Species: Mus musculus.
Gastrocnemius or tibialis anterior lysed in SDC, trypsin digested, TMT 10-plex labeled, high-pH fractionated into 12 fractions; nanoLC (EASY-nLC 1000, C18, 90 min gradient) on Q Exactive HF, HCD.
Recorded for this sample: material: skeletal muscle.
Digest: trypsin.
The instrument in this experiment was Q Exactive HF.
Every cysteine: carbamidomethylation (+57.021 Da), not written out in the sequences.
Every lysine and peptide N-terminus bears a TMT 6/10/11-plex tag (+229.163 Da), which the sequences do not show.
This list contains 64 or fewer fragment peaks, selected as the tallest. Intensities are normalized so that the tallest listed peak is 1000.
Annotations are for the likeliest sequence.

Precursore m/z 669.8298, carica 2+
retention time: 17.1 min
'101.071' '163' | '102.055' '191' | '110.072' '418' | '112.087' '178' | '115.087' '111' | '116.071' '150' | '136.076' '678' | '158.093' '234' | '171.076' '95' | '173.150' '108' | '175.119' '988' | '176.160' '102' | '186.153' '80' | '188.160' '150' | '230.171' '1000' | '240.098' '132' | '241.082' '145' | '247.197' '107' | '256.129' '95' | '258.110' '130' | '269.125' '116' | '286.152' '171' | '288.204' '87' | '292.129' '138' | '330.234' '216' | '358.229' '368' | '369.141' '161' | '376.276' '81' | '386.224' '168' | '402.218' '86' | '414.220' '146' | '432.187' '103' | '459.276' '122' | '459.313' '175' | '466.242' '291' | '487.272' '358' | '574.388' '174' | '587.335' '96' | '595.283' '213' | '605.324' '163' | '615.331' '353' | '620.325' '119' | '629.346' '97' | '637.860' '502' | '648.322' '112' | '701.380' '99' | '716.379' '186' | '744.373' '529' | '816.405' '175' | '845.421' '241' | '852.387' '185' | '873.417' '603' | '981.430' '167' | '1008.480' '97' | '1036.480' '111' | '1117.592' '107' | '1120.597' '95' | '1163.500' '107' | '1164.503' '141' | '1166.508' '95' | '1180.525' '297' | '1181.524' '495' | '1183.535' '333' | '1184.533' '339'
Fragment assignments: 101.071 (imm. Q), 102.055 (imm. E), 112.087 (imm. R-NH3), 136.076 (imm. Y), 158.093 (y_1-NH3), 175.119 (y_1), 230.171 (intact tag), 286.152 (y_2-NH3), 330.234 (a_1), 358.229 (b_1), 459.276 (a_2), 466.242 (y_3), 487.272 (b_2), 587.335 (a_3), 595.283 (y_4), 615.331 (b_3), 716.379 (a_4), 744.373 (b_4), 845.421 (a_5), 852.387 (y_6), 873.417 (b_5), 981.430 (y_7), 1008.480 (a_6), 1036.480 (b_6)
Interpretation: QEQEEYQR
Confidence in the match: 0.99
PTMs: only the fixed ones
Monoisotopic mass: 1337.6414 Da
Share of listed intensity explained: 54%
Cleavages seen: 7 of 7
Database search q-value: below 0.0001
Organism: Mus musculus
Precursor neutral mass: 1337.645 Da